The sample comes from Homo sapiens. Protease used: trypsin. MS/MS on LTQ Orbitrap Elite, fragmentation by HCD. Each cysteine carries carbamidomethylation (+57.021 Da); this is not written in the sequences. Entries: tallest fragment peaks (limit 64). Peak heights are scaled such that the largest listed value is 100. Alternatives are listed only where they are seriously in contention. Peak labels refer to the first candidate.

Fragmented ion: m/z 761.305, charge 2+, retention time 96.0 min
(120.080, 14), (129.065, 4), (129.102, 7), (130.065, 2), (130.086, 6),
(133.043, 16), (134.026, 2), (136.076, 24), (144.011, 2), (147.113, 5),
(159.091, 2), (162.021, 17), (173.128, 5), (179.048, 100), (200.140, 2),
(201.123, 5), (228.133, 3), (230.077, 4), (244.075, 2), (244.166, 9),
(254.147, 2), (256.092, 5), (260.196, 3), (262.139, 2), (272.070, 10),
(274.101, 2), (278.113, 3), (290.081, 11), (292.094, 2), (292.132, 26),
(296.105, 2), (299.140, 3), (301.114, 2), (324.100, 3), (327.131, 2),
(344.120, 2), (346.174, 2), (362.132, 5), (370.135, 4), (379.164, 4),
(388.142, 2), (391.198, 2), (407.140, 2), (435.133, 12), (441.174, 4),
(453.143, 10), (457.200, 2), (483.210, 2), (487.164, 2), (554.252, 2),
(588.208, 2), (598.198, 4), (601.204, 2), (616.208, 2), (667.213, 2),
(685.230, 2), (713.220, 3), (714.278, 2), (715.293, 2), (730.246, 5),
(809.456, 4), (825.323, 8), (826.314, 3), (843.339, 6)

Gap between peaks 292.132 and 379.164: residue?
A residue mass of 87.032, that of serine (S), matches the observed gap of 87.032.

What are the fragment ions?
179.048 is y1 | 292.132 is y2 | 136.076 is immonium Y | 133.043 is immonium C(cam) | 435.133 is b3-H2O | 290.081 is b2 | 272.070 is b2-H2O | 453.143 is b3 | 825.323 is b6-H2O | 843.339 is b6 | 173.128 is internal-SL-CO | 201.123 is internal-SL | 730.246 is b5 | 256.092 is internal-DAS-H2O | 230.077 is internal-ND | 441.174 is internal-YYN | 598.198 is b4-H2O | 379.164 is y3 | 228.133 is internal-NL | 826.314 is b6-NH3 | 713.220 is b5-NH3 | 278.113 is internal-YN | 299.140 is internal-YY-CO | 324.100 is internal-CY | 301.114 is internal-NDA | 588.208 is a4 | 200.140 is internal-NL-CO | 487.164 is internal-CYY | 391.198 is internal-YNL | 274.101 is internal-DAS | 327.131 is internal-YY | 296.105 is internal-CY-CO | 601.204 is internal-CYYN | 616.208 is b4

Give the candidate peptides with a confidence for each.
ECYYNLNDASLC
P(correct): 99%

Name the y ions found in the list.
y1, y2 and y3.